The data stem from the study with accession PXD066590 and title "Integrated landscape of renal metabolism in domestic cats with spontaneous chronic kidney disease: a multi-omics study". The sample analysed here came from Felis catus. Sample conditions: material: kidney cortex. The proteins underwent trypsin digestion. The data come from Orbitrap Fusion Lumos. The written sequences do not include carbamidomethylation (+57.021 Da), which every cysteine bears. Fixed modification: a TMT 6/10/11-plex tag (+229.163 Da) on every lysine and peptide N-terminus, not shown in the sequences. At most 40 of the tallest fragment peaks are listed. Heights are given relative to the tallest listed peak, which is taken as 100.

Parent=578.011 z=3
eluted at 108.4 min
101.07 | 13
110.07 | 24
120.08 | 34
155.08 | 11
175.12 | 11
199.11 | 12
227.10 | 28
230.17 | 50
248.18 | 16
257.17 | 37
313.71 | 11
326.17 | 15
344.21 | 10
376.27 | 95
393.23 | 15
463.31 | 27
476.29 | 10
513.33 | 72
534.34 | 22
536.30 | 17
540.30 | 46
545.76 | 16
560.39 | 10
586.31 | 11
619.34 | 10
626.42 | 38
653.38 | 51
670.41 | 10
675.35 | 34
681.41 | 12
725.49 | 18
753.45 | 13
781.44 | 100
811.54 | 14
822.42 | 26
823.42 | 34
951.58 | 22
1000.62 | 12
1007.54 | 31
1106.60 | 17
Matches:
* YFLQPEVLHK (prob. 99%)
Chemical formula: C78[13C]8H132N16[15N]2O19 | Intensity explained: 71% | Taxon: Felis catus | Precursor neutral mass: 1731.011 Da | Stretches of unproven order: P5-E6
Ion assignments:
101.07 → imm(Q)
110.07 → imm(H)
120.08 → imm(F)
199.11 → int. PE-CO
227.10 → int. PE
230.17 → tag ion
257.17 → y2(2+)
313.71 → y3(2+)
326.17 → int. PEV
376.27 → y1
393.23 → b1
476.29 → y6(2+)
513.33 → y2
540.30 → b2
626.42 → y3
653.38 → b3
725.49 → y4
753.45 → a4
781.44 → b4
951.58 → y6
1007.54 → b6
1106.60 → b7